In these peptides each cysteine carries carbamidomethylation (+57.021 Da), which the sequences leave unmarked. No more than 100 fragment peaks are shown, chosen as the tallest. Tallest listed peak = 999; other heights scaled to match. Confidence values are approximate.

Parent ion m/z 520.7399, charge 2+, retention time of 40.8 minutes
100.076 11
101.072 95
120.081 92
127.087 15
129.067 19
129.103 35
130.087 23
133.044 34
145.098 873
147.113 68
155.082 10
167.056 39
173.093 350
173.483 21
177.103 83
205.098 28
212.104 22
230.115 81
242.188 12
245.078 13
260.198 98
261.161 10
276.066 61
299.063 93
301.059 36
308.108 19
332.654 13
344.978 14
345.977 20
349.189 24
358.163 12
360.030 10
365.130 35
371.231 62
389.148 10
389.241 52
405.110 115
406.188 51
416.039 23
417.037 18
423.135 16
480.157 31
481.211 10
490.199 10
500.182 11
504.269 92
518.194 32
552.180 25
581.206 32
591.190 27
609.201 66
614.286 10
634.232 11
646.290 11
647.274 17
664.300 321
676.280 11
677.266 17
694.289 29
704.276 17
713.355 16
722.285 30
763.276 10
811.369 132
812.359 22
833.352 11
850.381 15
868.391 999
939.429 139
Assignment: TAGFCDELK, probability 99%
Modified residues: only the fixed ones; Formula: C44H69N11O16S; Intensity explained: 86%; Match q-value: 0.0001; From protein: Glycerol kinase (glpK, Q726H4); Location: 107-115; Protein's organism: Nitratidesulfovibrio vulgaris; Observed mass: 1039.465 Da; Order taken from the database: none
Fragment assignments: [(101.072, "AG-CO internal"), (120.081, "immonium F"), (129.067, "AG internal"), (129.103, "y1-H2O+"), (130.087, "y1-NH3+"), (133.044, "immonium C(cam)"), (145.098, "a2+"), (147.113, "y1+"), (155.082, "b2-H2O+"), (173.093, "b2+"), (177.103, "GF-CO internal"), (205.098, "GF internal"), (212.104, "b3-H2O+"), (230.115, "b3+"), (242.188, "y2-H2O+"), (245.078, "DE internal"), (260.198, "y2+"), (276.066, "CD internal"), (308.108, "FC internal"), (332.654, "y5++"), (358.163, "DEL internal"), (365.130, "GFC internal"), (371.231, "y3-H2O+"), (389.241, "y3+"), (405.110, "CDE internal"), (406.188, "y6++"), (423.135, "FCD internal"), (480.157, "GFCD internal"), (504.269, "y4+"), (518.194, "CDEL internal"), (552.180, "FCDE internal"), (634.232, "b6-H2O+"), (646.290, "y5-H2O+"), (647.274, "y5-NH3+"), (664.300, "y5+"), (763.276, "b7-H2O+"), (811.369, "y6+"), (850.381, "y7-H2O+"), (868.391, "y7+"), (939.429, "y8+")]

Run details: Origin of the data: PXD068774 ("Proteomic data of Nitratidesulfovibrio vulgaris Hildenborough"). Organism: Nitratidesulfovibrio vulgaris str. Hildenborough. Sample conditions: strain: Hildenborough DSM 644; material: whole cell pellet; treatment: no sulfamethoxazole; dose: 0 µM; medium: hydrogen, acetate, sulfate; time: day 31, late stationary phase; extract: tryptic digest of crude extract. Cleavage enzyme: trypsin. Instrument used: Orbitrap Fusion. Fragmentation used: HCD.